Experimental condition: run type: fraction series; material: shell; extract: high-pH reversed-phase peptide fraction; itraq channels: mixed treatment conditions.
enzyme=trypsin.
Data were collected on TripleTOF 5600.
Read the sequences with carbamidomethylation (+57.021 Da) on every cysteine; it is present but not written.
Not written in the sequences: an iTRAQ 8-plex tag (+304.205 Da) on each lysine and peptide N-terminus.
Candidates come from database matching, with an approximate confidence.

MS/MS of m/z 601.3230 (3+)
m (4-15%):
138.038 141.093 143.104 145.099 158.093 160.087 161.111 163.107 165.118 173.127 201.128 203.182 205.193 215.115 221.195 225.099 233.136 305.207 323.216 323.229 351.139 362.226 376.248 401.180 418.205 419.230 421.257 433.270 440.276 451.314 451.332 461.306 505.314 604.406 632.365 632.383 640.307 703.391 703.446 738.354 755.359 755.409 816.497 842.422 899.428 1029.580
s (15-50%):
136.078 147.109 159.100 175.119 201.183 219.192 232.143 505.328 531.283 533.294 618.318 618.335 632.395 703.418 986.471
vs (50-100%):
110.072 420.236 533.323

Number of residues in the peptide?
Residue count: 15.

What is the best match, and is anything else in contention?
DLVALSGSHSIGEGR (confident)

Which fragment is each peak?
immonium H 110.072, y(1)-NH3 158.093, y(1) 175.119, y(2)-NH3 215.115, internal SH 225.099, y(2) 232.143, y(4)-NH3 401.180, y(4) 418.205, b(1) 420.236, a(2) 505.328, y(5) 531.283, b(2) 533.323, a(3) 604.406, y(6) 618.318, b(3) 632.395, b(4) 703.418, y(7)-NH3 738.354, b(5) 816.497, y(8) 842.422, y(9) 899.428, y(10) 986.471, b(8)-H2O 1029.580

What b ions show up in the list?
b1, b2, b3, b4 and b5.

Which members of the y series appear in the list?
y1, y2, y4, y5, y6, y8, y9 and y10.

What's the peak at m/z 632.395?
The m/z 632.395 peak is b(3), meaning the first 3 residues (DLV), charge 1+.

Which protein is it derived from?
Peroxidase (Ahy_A10g047994, A0A445B449), residues 186 to 200 (shared; other genes: 1).